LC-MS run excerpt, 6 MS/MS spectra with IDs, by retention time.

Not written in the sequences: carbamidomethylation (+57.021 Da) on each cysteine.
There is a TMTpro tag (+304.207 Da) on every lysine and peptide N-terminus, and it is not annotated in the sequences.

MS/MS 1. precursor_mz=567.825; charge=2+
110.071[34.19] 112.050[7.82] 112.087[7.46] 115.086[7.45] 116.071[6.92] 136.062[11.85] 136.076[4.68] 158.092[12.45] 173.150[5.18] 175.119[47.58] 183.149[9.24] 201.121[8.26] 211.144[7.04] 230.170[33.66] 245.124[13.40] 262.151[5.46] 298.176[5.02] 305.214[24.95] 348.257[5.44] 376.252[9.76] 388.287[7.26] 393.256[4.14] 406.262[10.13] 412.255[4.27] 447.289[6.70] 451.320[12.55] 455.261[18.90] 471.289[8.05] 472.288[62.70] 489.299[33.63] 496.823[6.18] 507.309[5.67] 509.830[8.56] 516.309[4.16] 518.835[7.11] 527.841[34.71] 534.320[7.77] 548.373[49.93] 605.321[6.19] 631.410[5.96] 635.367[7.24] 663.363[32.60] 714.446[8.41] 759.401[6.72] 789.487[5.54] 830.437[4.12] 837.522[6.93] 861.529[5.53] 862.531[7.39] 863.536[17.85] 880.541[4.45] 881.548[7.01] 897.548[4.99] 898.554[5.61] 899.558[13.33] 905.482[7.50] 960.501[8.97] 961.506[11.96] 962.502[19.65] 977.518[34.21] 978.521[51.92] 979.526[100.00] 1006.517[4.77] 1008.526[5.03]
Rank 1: AASEPLSR
Probability: 99%
Share of listed intensity explained: 29% | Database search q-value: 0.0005
Peaks accounted for:
y1+	175.119
y2+	262.151
y4+	472.288
y7+	759.401
b1+	376.252
b2+	447.289
b3+	534.320
b4+	663.363
y1-NH3+	158.092
y2-NH3+	245.124
y4-NH3+	455.261
b3-H2O+	516.309
a1+	348.257
a4+	635.367
internal PLS	298.176
R-NH3 immonium	112.087
cleaved tag	305.214

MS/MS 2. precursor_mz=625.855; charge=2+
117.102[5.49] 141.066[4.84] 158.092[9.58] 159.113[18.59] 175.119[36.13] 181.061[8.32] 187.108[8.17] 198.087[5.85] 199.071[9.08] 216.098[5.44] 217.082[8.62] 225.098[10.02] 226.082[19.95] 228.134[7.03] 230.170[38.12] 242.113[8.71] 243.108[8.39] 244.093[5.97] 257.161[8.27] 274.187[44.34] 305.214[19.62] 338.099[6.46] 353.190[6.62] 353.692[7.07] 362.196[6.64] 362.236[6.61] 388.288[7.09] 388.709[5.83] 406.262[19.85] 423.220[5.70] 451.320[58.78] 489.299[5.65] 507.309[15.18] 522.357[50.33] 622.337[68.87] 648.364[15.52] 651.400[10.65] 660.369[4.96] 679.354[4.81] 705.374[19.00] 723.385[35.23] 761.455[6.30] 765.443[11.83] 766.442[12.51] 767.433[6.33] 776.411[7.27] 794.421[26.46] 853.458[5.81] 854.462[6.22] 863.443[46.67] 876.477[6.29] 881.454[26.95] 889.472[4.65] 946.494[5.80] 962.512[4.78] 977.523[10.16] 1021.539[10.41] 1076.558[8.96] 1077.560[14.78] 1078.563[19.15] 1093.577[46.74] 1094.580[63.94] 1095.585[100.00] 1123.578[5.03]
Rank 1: GAGTGLSEVR
Probability: 90%
Share of listed intensity explained: 15% | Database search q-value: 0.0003
Peaks accounted for:
y1+	175.119
y2+	274.187
y6+	660.369
y9+	889.472
b1+	362.236
b5+	648.364
b6+	761.455
b8+	977.523
y1-NH3+	158.092
y2-NH3+	257.161
cleaved tag	305.214

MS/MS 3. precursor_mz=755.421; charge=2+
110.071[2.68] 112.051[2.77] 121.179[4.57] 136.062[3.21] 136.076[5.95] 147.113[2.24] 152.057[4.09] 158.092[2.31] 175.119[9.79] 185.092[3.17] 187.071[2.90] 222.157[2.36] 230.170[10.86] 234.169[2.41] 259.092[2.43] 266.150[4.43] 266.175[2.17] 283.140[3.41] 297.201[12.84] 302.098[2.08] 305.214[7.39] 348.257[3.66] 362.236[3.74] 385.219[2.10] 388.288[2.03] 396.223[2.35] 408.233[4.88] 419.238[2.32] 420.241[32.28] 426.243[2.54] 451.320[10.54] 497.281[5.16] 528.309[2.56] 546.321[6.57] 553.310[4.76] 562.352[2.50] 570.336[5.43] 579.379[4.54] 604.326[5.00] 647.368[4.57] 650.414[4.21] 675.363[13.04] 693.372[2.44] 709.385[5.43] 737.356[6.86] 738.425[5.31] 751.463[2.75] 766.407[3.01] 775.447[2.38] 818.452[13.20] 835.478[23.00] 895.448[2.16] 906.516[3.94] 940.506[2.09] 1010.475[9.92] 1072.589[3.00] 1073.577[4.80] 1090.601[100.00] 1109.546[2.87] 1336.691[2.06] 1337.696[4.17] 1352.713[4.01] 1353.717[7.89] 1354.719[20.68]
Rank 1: DPSAPPAPANLR
Probability: 99%
Share of listed intensity explained: 58% | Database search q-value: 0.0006
Peaks accounted for:
y1+	175.119
y5+	570.336
y7+	738.425
y8+	835.478
y9+	906.516
y10++	497.281
y11+	1090.601
b1+	420.241
b3+	604.326
b4+	675.363
b7+	940.506
y1-NH3+	158.092
y3-NH3+	385.219
y5-NH3+	553.310
y8-NH3+	818.452
y11-H2O+	1072.589
y11-NH3+	1073.577
a4+	647.368
internal PS	185.092
internal APP	266.150
internal PAN	283.140
internal PANL	396.223
cleaved tag	305.214

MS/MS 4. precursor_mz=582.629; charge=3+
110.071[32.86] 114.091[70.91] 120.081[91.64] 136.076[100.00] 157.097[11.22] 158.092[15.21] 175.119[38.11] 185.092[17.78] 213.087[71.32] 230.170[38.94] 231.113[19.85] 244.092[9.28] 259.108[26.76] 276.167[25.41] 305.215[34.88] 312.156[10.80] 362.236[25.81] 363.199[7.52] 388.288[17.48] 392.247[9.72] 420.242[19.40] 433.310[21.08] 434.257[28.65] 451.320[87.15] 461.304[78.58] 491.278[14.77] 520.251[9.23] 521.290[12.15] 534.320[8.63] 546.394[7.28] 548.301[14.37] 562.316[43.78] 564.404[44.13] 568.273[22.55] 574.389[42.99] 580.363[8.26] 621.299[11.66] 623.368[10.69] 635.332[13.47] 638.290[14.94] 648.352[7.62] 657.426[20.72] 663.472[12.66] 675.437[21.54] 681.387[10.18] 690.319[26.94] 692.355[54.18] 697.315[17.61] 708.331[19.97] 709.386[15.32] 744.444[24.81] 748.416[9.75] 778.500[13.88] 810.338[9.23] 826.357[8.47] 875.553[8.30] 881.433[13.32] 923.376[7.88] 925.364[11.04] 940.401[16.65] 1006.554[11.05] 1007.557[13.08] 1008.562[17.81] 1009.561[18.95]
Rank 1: GVITMNEEYETR
Probability: 99%
Share of listed intensity explained: 32% | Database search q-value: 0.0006
Peaks accounted for:
y1+	175.119
y2+	276.167
y4+	568.273
y5+	697.315
y6+	826.357
y7+	940.401
b1+	362.236
b2+	461.304
b3+	574.389
b4+	675.437
y1-NH3+	158.092
y7-NH3+	923.376
b4-H2O+	657.426
a2+	433.310
a3+	546.394
Y immonium	136.076
cleaved tag	305.215

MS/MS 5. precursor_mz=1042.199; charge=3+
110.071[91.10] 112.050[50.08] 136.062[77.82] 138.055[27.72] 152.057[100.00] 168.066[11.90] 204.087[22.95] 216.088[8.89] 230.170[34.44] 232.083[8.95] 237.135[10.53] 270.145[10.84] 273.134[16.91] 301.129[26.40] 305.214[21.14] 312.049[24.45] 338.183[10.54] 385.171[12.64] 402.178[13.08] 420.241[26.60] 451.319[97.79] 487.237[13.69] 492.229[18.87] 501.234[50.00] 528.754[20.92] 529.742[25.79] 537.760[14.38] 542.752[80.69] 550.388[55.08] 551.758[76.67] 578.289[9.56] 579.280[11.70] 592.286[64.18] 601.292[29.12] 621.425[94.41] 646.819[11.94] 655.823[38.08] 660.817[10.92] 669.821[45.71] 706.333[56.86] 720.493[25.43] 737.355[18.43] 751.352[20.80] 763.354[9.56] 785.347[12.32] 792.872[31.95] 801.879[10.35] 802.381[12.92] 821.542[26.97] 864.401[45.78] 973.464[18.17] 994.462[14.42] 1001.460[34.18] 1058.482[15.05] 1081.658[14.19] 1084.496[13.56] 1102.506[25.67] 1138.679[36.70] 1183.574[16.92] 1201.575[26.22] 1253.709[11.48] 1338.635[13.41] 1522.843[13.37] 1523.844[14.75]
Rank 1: DNGDGTHTVHYTPATDGPYTVAVK
Probability: 99%
Share of listed intensity explained: 70% | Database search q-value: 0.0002
Peaks accounted for:
y1+	451.319
y2+	550.388
y3+	621.425
y4+	720.493
y5+	821.542
y7+	1081.658
y8+	1138.679
y9+	1253.709
y12+	1522.843
b1+	420.241
b4+	706.333
b5+	763.354
b6+	864.401
b7+	1001.460
b7++	501.234
b8+	1102.506
b8++	551.758
b9+	1201.575
b9++	601.292
b10+	1338.635
b10++	669.821
b11++	751.352
b12++	801.879
b7-H2O++	492.229
b8-H2O+	1084.496
b8-H2O++	542.752
b9-H2O+	1183.574
b9-H2O++	592.286
b10-H2O++	660.817
b12-H2O++	792.872
a7+	973.464
internal VH	237.135
internal TPA	270.145
internal HY-CO	273.134
internal HY	301.129
internal HTV	338.183
internal PATD	385.171
internal HYT	402.178
H immonium	110.071
cleaved tag	305.214
b12++ isotope	802.381
y12+ isotope	1523.844

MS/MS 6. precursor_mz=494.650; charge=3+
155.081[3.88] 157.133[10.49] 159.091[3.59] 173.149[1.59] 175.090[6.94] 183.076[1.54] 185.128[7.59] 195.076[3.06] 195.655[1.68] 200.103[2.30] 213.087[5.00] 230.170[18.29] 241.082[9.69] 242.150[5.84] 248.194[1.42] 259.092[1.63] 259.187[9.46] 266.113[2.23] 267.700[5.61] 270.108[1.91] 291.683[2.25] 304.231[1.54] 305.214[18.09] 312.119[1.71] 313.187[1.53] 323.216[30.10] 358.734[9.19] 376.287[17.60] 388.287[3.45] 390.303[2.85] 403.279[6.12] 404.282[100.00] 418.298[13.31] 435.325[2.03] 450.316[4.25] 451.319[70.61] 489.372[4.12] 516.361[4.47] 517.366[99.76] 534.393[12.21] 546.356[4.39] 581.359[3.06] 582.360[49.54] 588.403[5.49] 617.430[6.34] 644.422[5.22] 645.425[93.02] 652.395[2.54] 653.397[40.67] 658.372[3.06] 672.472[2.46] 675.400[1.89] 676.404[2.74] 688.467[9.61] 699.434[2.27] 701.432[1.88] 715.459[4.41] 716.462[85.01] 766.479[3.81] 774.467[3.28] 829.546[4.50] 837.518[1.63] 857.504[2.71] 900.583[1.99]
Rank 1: VIQALAMK
Probability: 99%
Share of listed intensity explained: 75% | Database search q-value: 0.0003
Peaks accounted for:
y1+	451.319
y2+	582.360
y2++	291.683
y3+	653.397
y4+	766.479
y5+	837.518
b1+	404.282
b2+	517.366
b3+	645.425
b4+	716.462
b5+	829.546
b6+	900.583
b4-NH3+	699.434
a1+	376.287
a2+	489.372
a3+	617.430
a4+	688.467
internal AL-CO	157.133
internal AL	185.128
internal QA	200.103
internal IQ	242.150
internal IQA	313.187
cleaved tag	305.214

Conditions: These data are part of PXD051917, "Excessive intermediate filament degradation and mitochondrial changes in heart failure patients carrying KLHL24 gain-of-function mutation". Biological source: Homo sapiens. Enzyme: trypsin. Spectra from Orbitrap Exploris 480, fragmentation method HCD.